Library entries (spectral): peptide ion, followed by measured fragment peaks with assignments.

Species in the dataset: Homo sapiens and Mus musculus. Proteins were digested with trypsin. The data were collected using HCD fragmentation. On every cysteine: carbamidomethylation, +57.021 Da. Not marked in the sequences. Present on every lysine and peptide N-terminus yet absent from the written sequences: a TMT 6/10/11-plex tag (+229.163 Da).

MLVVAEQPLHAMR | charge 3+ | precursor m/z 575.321
110.071	11	imm H
136.075	6	?
158.092	5	y1-NH3
175.119	22	y1
183.148	4	?
201.087	6	internal-AE
206.091	3	?
230.170	13	intact tag
257.631	8	y4++
263.686	6	?
285.680	4	?
299.679	52	?
321.156	7	?
338.182	100	?
356.223	3	?
361.210	8	b1
362.700	5	y6++
376.275	5	?
377.197	12	y3
377.743	8	?
398.765	7	?
412.763	6	?
417.722	3	?
418.219	5	y7-NH3++
449.289	7	?
454.280	5	?
463.290	7	?
474.295	29	b2
504.806	12	?
514.255	20	y4
536.805	5	?
537.308	7	?
545.368	4	a3
552.279	4	?
553.652	6	?
553.987	15	?
554.332	11	?
554.841	9	?
573.363	52	b3
581.324	10	?
598.348	5	?
604.373	4	?
627.339	10	y5
651.350	4	?
661.387	23	?
661.889	36	?
672.431	40	b4
693.388	5	?
693.886	10	?
694.404	9	?
707.366	4	y6-NH3
708.368	8	?
724.392	49	y6
734.386	5	?
743.467	25	b5
807.488	3	?
835.426	13	y7-NH3
852.450	7	y7
872.511	15	b6
981.490	4	y8
1000.557	4	?
1052.526	4	y9
1061.599	3	?
1062.595	5	?
How sure: 99%

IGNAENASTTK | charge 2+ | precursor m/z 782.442
119.464	1	?
149.298	2	?
173.149	5	?
175.117	2	?
175.156	3	?
176.159	6	?
186.153	5	?
188.159	9	?
207.721	2	?
230.149	2	?
230.170	100	intact tag
248.179	2	?
315.259	17	a1
343.254	16	b1
376.276	14	y1
388.255	13	?
400.276	9	b2
416.249	12	?
477.324	13	y2
486.321	6	a3
500.780	3	?
514.317	10	b3
530.293	8	?
547.314	3	?
557.359	4	a4
578.371	9	y3
585.354	7	b4
589.332	8	?
617.321	4	?
635.335	3	?
665.401	8	y4
686.403	5	a5
701.349	4	?
714.399	11	b5
718.228	3	?
718.371	76	?
736.437	10	y5
764.396	3	?
773.932	5	precursor-NH3++
828.437	10	b6
850.491	8	y6
871.468	3	?
899.478	7	b7
979.519	3	y7
1050.550	5	y8
1221.618	8	y10
1334.720	4	?
1389.711	3	?
1405.738	3	?
1406.741	9	?
1408.746	10	?
How sure: 99%